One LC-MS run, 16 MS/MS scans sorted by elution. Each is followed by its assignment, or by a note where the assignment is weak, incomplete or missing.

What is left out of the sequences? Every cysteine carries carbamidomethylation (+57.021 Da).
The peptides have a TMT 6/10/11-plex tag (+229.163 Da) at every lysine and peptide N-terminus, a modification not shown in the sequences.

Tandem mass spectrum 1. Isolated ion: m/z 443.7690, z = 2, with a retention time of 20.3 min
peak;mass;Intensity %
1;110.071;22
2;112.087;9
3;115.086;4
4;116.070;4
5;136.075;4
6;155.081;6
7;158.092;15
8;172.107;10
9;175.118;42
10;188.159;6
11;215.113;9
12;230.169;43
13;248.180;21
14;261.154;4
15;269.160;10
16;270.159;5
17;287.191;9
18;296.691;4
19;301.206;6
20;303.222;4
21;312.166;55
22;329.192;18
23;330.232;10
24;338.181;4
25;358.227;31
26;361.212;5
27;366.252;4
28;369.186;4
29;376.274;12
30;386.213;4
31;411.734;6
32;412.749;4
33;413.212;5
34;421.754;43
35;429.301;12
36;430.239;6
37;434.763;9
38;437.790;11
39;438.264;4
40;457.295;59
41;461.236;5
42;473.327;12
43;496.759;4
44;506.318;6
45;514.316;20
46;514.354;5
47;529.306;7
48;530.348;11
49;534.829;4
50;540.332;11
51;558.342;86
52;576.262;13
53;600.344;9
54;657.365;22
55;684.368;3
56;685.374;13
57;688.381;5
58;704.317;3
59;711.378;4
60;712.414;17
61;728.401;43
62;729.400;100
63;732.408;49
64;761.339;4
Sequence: GAVTPGR
ID confidence: tentative, 60%
Assigned peaks: 112.087 immonium R-NH3, 155.081 int. PG, 158.092 y1-NH3, 175.118 y1, 215.113 y2-NH3, 230.169 whole tag, 287.191 b1, 312.166 y3-NH3, 329.192 y3, 330.232 a2, 358.227 b2, 413.212 y4-NH3, 429.301 a3, 430.239 y4, 434.763 precursor-H2O²⁺, 457.295 b3, 529.306 y5, 530.348 a4, 540.332 b4-H2O, 558.342 b4, 600.344 y6, 712.414 b6

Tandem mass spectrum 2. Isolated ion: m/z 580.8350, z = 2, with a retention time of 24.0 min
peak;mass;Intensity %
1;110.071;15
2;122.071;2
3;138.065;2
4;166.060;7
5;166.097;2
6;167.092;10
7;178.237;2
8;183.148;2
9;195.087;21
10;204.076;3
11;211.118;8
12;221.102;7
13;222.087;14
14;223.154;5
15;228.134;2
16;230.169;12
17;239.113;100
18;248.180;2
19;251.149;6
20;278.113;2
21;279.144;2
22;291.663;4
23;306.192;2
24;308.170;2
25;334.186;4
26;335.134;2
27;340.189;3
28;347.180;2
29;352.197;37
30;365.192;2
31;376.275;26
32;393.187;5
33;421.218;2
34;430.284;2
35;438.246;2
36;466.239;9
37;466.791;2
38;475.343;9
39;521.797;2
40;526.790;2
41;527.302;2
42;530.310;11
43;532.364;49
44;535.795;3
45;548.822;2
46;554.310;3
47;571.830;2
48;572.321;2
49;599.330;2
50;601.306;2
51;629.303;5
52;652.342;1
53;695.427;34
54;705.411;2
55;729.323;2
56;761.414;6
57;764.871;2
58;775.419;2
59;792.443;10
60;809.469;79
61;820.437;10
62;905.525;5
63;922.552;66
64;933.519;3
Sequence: none found

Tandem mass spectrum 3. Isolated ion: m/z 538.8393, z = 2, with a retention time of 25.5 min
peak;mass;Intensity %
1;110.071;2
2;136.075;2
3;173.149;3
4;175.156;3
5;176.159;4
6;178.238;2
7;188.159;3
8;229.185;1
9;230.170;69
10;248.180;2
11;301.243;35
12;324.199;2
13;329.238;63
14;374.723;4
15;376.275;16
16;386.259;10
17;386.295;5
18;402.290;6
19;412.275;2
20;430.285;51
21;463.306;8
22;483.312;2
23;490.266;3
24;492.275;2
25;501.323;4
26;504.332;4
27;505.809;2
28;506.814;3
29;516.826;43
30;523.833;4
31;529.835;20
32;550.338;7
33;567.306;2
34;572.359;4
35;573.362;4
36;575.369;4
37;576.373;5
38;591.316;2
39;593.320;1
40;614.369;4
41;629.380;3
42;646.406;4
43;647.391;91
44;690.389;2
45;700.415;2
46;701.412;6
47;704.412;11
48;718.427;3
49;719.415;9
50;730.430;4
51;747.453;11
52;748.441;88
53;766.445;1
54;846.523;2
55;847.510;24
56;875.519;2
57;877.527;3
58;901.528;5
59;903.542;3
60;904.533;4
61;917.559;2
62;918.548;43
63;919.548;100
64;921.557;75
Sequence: unidentified

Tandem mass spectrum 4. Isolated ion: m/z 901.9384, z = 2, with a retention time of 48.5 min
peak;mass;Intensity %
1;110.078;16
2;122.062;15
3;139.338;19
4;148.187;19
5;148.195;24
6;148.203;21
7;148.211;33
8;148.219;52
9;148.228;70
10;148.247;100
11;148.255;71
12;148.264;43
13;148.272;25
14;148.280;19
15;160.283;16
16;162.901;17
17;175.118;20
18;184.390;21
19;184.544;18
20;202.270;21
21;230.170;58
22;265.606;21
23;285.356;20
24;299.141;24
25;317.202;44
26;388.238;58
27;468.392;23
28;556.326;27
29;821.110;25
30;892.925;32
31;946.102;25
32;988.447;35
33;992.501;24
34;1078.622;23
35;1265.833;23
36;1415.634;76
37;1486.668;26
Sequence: SASHTEGTHDYGRR
ID confidence: doubtful, 35%
Assigned peaks: 175.118 y1, 230.170 whole tag, 317.202 b1, 388.238 b2, 892.925 precursor-H2O²⁺, 1415.634 b11, 1486.668 y13

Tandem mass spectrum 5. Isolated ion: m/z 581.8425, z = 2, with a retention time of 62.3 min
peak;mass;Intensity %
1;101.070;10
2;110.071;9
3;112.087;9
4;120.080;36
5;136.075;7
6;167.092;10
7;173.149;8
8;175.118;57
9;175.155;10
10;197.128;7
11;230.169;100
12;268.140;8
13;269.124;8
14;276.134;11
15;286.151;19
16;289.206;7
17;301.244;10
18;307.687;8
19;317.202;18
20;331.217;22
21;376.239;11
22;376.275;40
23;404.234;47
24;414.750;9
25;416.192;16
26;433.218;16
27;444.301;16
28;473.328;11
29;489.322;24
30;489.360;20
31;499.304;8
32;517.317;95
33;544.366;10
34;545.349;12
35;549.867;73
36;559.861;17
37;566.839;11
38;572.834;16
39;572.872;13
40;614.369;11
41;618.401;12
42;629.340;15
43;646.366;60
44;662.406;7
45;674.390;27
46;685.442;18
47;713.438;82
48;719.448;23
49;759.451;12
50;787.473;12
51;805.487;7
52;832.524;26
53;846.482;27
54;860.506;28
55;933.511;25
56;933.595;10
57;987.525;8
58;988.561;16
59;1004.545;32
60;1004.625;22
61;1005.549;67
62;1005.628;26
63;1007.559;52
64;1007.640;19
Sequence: SSLVMLQR
ID confidence: tentative, 55%
Assigned peaks: 101.070 immonium Q, 112.087 immonium R-NH3, 175.118 y1, 230.169 whole tag, 286.151 y2-NH3, 289.206 a1, 317.202 b1, 376.239 a2, 404.234 b2, 489.322 a3, 499.304 b3-H2O, 517.317 b3, 572.834 precursor-H2O²⁺, 629.340 y5-NH3, 646.366 y5, 759.451 y6, 846.482 y7, 860.506 b6, 988.561 b7

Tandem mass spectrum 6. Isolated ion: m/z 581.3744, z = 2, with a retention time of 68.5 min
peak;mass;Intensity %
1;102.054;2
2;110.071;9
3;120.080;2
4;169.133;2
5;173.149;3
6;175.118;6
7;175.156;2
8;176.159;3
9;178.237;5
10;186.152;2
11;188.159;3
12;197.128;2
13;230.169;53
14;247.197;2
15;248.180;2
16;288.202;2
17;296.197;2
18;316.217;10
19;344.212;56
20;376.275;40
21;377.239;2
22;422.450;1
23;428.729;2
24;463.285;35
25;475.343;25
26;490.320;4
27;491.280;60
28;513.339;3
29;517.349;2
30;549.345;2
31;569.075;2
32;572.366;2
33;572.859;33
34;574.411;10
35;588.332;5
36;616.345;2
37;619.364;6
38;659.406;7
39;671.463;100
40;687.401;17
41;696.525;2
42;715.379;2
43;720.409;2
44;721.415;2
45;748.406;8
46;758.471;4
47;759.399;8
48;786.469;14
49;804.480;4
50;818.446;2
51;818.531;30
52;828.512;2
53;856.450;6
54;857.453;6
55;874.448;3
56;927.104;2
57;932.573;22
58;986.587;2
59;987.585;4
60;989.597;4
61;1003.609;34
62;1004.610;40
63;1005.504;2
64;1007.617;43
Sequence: unassigned

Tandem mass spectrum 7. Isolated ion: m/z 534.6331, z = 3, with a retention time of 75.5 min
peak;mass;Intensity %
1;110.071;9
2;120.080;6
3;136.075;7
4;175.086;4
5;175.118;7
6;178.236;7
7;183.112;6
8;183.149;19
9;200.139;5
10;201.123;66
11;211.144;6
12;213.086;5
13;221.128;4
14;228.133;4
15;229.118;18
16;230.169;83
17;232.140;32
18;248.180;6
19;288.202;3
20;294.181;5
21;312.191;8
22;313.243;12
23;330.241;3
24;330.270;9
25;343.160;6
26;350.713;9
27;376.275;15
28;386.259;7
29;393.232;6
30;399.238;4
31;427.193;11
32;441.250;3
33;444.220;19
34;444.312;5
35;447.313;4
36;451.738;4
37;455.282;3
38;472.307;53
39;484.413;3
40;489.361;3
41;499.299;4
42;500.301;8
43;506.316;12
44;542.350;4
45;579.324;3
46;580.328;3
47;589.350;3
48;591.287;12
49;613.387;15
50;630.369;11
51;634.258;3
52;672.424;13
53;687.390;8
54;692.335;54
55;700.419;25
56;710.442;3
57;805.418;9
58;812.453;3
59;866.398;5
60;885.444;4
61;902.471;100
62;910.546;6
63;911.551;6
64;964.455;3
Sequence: none found

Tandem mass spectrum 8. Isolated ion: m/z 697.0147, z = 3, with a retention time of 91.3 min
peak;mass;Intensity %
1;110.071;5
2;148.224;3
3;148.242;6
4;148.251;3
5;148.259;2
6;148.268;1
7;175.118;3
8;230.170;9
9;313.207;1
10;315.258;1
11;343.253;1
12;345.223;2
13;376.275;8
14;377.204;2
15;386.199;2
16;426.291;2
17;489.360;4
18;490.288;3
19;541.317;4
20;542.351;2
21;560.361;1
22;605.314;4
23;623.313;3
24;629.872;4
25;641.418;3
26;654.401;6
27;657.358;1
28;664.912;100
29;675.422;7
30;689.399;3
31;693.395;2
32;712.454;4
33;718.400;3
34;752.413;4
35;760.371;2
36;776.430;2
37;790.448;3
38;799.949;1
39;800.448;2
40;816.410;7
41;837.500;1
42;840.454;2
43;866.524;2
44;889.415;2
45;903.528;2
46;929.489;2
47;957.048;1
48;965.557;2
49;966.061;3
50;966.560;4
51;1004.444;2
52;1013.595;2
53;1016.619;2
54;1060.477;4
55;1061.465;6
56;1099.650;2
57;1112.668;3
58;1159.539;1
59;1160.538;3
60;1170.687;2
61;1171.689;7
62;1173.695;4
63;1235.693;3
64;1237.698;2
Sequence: no reliable match

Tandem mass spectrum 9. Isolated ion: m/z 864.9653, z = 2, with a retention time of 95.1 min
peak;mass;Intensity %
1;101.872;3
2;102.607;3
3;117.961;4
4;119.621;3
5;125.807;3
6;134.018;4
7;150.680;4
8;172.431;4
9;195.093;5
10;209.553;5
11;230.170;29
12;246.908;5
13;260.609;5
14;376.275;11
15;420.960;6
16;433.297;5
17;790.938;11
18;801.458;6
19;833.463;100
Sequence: no reliable match

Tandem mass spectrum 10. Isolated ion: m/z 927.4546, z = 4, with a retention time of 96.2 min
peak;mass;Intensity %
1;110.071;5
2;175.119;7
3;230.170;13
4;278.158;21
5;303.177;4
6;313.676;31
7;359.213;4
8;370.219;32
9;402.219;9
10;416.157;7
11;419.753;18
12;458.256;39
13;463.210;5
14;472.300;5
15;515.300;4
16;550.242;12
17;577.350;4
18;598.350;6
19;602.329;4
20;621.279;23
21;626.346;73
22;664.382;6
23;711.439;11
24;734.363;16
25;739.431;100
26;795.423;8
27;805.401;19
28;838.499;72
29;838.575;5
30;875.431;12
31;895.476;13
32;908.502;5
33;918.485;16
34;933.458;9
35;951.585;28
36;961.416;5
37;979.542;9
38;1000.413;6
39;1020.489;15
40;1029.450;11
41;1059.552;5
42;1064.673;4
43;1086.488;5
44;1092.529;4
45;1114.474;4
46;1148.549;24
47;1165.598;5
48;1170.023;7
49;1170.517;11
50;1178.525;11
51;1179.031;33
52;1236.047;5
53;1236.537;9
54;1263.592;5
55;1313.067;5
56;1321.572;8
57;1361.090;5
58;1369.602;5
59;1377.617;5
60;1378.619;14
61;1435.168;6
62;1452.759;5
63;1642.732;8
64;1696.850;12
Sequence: unassigned

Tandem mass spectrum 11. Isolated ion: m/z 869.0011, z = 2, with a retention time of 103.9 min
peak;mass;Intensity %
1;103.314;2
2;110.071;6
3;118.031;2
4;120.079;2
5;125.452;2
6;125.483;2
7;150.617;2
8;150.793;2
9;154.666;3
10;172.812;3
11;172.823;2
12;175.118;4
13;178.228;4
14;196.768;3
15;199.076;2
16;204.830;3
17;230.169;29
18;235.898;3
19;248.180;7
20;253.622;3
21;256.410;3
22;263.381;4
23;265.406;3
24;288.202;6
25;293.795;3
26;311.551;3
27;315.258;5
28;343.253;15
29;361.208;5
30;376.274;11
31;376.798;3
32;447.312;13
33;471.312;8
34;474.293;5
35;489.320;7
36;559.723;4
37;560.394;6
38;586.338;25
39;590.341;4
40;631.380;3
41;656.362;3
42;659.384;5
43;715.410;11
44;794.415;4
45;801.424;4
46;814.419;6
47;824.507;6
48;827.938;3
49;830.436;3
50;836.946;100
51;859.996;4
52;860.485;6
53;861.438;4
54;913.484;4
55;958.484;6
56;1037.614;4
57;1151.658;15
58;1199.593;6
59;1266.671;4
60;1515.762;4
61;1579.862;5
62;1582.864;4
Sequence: not identified

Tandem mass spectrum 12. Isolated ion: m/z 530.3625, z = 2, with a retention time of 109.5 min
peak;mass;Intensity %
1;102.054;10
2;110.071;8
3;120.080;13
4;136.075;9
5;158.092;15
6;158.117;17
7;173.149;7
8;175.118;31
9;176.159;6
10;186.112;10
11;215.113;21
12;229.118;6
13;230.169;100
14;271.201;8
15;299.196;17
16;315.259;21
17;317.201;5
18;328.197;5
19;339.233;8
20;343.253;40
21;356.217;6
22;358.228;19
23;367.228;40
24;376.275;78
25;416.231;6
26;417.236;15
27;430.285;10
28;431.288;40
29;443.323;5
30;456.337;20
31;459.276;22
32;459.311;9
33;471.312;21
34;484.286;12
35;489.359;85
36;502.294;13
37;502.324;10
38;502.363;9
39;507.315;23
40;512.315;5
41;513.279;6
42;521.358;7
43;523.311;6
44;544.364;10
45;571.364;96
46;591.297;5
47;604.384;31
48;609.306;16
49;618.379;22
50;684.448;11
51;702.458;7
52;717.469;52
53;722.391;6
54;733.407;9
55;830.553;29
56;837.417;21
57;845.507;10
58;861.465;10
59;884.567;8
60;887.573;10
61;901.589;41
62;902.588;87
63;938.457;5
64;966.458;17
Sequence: none found

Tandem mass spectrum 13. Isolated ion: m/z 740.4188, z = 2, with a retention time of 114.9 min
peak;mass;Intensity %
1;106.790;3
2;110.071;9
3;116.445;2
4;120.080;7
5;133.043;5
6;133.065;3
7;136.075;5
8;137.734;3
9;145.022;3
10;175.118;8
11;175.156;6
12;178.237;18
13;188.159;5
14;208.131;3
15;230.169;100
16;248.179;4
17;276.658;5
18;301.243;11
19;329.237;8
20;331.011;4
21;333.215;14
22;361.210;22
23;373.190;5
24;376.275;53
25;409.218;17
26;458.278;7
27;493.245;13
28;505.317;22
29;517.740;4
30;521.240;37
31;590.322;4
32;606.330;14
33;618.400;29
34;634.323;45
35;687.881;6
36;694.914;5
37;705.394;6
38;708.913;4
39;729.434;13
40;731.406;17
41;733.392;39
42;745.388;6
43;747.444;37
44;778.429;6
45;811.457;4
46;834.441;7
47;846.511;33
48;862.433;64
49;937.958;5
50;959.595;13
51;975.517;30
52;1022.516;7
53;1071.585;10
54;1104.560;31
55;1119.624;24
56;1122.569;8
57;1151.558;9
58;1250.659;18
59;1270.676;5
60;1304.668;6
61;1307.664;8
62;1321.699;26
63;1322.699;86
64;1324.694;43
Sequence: MLDICLEK
ID confidence: leaning, 65%
Assigned peaks: 133.043 immonium C(cam), 230.169 whole tag, 333.215 a1, 361.210 b1, 376.275 y1, 505.317 y2, 618.400 y3, 731.406 precursor-H2O²⁺, 778.429 y4, 834.441 a5, 862.433 b5, 975.517 b6, 1104.560 b7, 1119.624 y7

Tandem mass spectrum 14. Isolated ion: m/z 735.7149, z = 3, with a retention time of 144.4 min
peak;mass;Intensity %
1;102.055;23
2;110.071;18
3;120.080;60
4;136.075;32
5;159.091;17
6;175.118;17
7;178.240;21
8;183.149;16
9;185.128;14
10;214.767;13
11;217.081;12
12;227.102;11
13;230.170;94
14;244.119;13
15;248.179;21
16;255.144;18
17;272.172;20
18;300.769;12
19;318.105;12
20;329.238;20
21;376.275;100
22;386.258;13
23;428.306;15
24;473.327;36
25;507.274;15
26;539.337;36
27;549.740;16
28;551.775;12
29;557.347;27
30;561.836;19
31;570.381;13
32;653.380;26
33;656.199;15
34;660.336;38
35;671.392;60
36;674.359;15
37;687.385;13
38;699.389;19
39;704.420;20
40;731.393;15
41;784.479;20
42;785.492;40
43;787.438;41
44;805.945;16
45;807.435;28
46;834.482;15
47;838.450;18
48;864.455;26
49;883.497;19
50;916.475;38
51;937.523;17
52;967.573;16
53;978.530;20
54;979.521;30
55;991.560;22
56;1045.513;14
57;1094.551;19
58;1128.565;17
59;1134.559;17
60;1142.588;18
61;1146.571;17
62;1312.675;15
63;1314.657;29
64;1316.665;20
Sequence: none found
A peptide near this m/z would explain some peaks: VVENLQDDFDFNYK, 3+, precursor 735.38. Ions: 376.275 y1, 428.306 b2, 539.337 y2, 557.347 b3, 653.380 y3, 671.392 b4, 784.479 b5, 1142.588 b8

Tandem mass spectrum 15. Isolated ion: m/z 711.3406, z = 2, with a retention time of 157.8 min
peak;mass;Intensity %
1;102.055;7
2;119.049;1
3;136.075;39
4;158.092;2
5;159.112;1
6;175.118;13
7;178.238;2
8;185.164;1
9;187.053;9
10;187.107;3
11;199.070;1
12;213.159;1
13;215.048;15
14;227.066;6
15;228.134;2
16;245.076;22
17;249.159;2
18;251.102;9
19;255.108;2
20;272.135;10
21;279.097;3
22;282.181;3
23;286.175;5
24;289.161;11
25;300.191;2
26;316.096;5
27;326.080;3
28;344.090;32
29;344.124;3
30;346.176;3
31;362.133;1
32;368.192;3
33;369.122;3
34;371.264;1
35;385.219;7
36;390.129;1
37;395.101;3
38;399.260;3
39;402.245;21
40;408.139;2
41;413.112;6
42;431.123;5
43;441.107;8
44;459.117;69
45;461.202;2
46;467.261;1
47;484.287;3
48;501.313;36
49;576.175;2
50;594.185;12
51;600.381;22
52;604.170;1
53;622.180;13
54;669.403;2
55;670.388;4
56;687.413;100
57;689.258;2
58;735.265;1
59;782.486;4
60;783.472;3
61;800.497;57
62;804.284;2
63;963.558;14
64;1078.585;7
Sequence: no confident match

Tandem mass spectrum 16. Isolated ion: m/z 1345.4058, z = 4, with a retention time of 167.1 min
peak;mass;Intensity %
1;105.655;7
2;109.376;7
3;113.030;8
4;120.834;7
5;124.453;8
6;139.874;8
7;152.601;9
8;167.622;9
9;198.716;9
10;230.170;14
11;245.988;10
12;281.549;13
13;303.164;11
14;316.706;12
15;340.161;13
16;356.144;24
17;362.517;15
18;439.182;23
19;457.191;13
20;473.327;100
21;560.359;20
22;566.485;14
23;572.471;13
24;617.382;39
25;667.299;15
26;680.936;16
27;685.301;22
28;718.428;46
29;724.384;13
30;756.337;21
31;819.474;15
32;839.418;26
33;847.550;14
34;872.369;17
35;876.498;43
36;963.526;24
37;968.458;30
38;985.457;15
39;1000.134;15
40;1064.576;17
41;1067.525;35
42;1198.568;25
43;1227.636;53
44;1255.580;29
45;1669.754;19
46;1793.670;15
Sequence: no confident match

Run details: Sampled organism(s): Felis catus. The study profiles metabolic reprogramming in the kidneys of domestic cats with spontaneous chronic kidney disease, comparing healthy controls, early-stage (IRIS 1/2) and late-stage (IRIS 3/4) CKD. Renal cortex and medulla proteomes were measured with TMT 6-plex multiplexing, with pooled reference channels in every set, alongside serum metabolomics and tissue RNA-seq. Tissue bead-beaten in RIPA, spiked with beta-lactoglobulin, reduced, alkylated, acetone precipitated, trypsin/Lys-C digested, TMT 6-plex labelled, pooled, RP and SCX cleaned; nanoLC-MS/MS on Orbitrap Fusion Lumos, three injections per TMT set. Experimental condition: material: kidney cortex. The protein sample was treated with trypsin for digestion. Instrument for these spectra: Orbitrap Fusion Lumos.